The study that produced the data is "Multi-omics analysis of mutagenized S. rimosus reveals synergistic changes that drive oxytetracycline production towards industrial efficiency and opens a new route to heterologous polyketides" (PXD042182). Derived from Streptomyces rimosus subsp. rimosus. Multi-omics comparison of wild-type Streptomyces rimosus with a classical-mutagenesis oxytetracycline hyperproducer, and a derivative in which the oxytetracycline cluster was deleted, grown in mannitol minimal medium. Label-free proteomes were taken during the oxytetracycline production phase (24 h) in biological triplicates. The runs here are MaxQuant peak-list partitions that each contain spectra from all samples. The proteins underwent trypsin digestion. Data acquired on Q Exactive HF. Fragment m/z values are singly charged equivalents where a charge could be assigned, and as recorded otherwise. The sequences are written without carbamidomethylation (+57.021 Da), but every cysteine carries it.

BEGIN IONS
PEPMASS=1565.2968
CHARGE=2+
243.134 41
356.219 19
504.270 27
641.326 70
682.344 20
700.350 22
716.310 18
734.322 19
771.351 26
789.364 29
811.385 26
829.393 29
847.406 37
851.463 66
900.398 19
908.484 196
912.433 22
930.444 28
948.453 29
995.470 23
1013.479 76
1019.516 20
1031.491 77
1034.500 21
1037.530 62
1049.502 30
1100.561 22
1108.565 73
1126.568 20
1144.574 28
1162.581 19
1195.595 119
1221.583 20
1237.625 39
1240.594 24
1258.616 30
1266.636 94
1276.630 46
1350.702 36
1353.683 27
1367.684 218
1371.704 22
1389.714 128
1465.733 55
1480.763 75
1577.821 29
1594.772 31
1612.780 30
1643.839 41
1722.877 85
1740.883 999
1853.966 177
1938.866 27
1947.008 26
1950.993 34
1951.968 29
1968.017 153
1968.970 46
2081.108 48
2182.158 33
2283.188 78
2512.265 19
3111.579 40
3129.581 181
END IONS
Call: IELSSSTETTINLPYITASAEGPLHLDEK
Probability correct: 99%
Close rivals: -
Modified residues: none; Elemental formula: C137H221N33O50; Theoretical neutral mass: 3128.5765 Da; Precursor error: +0.8 ppm; Matched intensity: 81%; Bond coverage: 19 of 28; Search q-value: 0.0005; Protein match: Chaperone protein DnaK (dnaK1, A0ABY3Z805); Species: Streptomyces rimosus; Stretches of unproven order: I1-E2, S4-E8, P23-L24, L26-K29
Assignments:
y4 504.270
y5 641.326
y7 851.463
y8 908.484
y9 1037.530
y10 1108.565
y11 1195.595
y12 1266.636
y13 1367.684
y14 1480.763
y15 1643.839
y16 1740.883
y17 1853.966
y18 1968.017
y19 2081.108
y20 2182.158
y21 2283.188
b2 243.134
b3 356.219
b8 847.406
b9 948.453
b10 1049.502
b11 1162.581
b12 1276.630
b13 1389.714
y9-18 1019.516
y16-18 1722.877
y18-17 1950.993
b7-18 700.350
b8-18 829.393
b9-18 930.444
b10-18 1031.491
b11-18 1144.574
b12-18 1258.616
b13-18 1371.704
prec 3129.581